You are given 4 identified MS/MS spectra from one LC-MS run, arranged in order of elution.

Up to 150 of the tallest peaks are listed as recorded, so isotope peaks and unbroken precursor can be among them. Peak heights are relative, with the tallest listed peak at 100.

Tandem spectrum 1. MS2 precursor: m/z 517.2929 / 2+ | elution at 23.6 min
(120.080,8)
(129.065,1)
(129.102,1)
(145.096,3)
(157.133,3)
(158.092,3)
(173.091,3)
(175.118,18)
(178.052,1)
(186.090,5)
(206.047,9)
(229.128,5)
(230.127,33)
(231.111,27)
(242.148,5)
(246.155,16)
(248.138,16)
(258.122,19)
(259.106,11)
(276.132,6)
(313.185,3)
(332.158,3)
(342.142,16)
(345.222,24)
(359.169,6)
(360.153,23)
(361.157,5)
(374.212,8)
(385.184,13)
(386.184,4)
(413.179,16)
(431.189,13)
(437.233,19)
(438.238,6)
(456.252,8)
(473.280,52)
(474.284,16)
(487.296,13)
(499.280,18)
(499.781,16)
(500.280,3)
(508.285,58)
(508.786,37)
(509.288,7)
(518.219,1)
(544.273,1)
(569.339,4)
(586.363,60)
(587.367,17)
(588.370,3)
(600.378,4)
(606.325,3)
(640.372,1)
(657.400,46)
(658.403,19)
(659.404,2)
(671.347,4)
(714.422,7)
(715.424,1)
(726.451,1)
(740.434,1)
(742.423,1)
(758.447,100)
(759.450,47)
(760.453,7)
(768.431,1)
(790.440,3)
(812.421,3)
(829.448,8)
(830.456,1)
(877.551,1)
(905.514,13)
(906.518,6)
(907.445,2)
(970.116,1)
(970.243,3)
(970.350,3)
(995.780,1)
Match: QFTALQVAR [near certain, 99%]
Elemental formula: C46H76N14O13
Matched intensity: 73%
Bonds covered: 8 of 8
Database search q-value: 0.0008
Protein: 26S protease regulatory subunit 7 (SS50377_18180, V6LF52)
Measured neutral mass: 1032.571 Da
Peak assignments:
120.080  immonium F
145.096  internal TA-CO
158.092  y1-NH3
173.091  internal TA
175.118  y1
229.128  y2-NH3
242.148  internal LQ
246.155  y2
248.138  a2
258.122  b2-H2O
259.106  b2-NH3
276.132  b2
313.185  internal ALQ
345.222  y3
359.169  b3-H2O
360.153  b3-NH3
361.157  b3-NH3+i
431.189  b4-NH3
456.252  y4-NH3
473.280  y4
474.284  y4+i
508.285  p-H2O²⁺
508.786  p-H2O²⁺+i
509.288  p-H2O²⁺+2i
544.273  b5-NH3
569.339  y5-NH3
586.363  y5
587.367  y5+i
588.370  y5+2i
640.372  y6-NH3
657.400  y6
658.403  y6+i
659.404  y6+2i
671.347  b6-H2O
740.434  y7-H2O
758.447  y7
759.450  y7+i
760.453  y7+2i
905.514  y8
906.518  y8+i

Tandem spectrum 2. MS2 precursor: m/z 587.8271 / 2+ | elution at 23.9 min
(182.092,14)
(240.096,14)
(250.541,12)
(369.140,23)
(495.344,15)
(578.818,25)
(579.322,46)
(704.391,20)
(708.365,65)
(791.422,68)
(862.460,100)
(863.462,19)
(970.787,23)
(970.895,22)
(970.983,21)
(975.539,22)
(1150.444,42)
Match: QAIASLSSEIR [very likely, 90%]
Elemental formula: C49H87N15O18
Matched intensity: 57%
Bonds covered: 4 of 10
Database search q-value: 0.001
Protein: Intraflagellar transport protein 57 (SS50377_18650, V6LDQ8)
Measured neutral mass: 1173.640 Da
Peak assignments:
182.092  b2-H2O
578.818  p-H2O²⁺
579.322  p-NH3²⁺
704.391  y6
791.422  y7
862.460  y8
863.462  y8+i
975.539  y9

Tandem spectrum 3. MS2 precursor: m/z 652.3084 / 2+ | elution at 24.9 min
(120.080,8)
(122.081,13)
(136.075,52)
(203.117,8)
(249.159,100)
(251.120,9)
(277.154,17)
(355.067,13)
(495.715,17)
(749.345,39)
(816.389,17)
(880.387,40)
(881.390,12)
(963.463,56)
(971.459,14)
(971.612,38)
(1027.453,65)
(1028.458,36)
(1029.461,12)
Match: YIFMTM(+15.99)QEPK [very likely, 90%]
Elemental formula: C59H90N12O17S2
Matched intensity: 80%
Bonds covered: 3 of 9
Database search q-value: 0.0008
Protein: EH domain binding protein epsin (SS50377_18994, V6LBL0)
Measured neutral mass: 1302.602 Da
Peak assignments:
120.080  immonium F
136.075  immonium Y
249.159  a2
277.154  b2
749.345  y6
816.389  y7-CH4SO
880.387  y7
881.390  y7+i
963.463  y8-CH4SO
1027.453  y8
1028.458  y8+i
1029.461  y8+2i

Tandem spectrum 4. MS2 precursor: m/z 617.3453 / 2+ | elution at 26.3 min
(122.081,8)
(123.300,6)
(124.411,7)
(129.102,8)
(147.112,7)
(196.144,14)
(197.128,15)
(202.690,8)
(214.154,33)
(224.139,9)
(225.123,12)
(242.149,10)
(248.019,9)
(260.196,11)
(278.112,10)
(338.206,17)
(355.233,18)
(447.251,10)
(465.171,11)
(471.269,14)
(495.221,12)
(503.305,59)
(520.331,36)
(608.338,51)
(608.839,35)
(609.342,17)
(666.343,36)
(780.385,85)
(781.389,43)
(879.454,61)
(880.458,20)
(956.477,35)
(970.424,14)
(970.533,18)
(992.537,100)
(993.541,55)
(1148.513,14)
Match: QLLVNYNELK [near certain, 99%]
Elemental formula: C56H92N14O17
Matched intensity: 72%
Bonds covered: 6 of 9
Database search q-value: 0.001
Protein: SH3 domain-containing protein (SS50377_13965, V6LP14)
Measured neutral mass: 1232.676 Da
Peak assignments:
129.102  y1-H2O
147.112  y1
214.154  a2
224.139  b2-H2O
225.123  b2-NH3
242.149  b2
260.196  y2
278.112  internal NY
338.206  b3-NH3
355.233  b3
608.338  p-H2O²⁺
608.839  p-H2O²⁺+i
609.342  p-H2O²⁺+2i
666.343  y5
780.385  y6
781.389  y6+i
879.454  y7
880.458  y7+i
956.477  b8-H2O
992.537  y8
993.541  y8+i

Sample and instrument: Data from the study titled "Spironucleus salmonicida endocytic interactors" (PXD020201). The sample was prepared from Spironucleus salmonicida. The peptides come from proteins digested with trypsin. Measurements were performed with Orbitrap Fusion Lumos as the instrument.